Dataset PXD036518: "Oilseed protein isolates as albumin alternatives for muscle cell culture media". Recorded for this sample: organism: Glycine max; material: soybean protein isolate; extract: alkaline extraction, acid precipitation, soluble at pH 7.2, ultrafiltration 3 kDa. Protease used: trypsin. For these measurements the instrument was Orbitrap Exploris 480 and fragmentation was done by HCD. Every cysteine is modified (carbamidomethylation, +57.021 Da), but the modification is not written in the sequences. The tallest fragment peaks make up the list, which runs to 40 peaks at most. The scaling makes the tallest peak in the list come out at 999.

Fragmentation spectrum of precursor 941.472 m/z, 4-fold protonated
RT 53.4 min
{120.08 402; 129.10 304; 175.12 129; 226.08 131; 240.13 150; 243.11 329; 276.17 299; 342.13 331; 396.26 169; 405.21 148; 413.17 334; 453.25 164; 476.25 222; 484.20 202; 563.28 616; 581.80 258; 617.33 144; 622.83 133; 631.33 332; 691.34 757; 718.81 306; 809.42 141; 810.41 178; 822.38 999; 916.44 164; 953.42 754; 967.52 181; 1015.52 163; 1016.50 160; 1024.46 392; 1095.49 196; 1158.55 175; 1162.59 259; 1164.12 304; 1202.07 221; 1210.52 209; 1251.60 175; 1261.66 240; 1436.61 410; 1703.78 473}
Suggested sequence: QNPIKYGDVFVVSGDLAQKPVAPEDAAMMQSAETR - fairly confident
Modified residues: none
Cleavages seen: 21 of 34
Measured neutral mass: 3761.859 Da
What each peak is: 120.08 (imm(F)); 175.12 (y1); 226.08 (b2-NH3); 243.11 (b2); 276.17 (y2); 342.13 (internal-PED); 396.26 (internal-KPVA); 405.21 (y3); 413.17 (internal-APED); 453.25 (b4); 476.25 (y4); 484.20 (internal-PEDAA); 563.28 (y5); 581.80 (b10 2+); 622.83 (b11-NH3 2+); 631.33 (b11 2+); 691.34 (y6); 718.81 (y13 2+); 810.41 (b15 2+); 822.38 (y7); 953.42 (y8); 1015.52 (b9); 1024.46 (y9); 1095.49 (y10); 1158.55 (y22 2+); 1162.59 (b10); 1164.12 (b22 2+); 1202.07 (y23 2+); 1210.52 (y11); 1251.60 (y24 2+); 1261.66 (b11); 1436.61 (y13); 1703.78 (y16)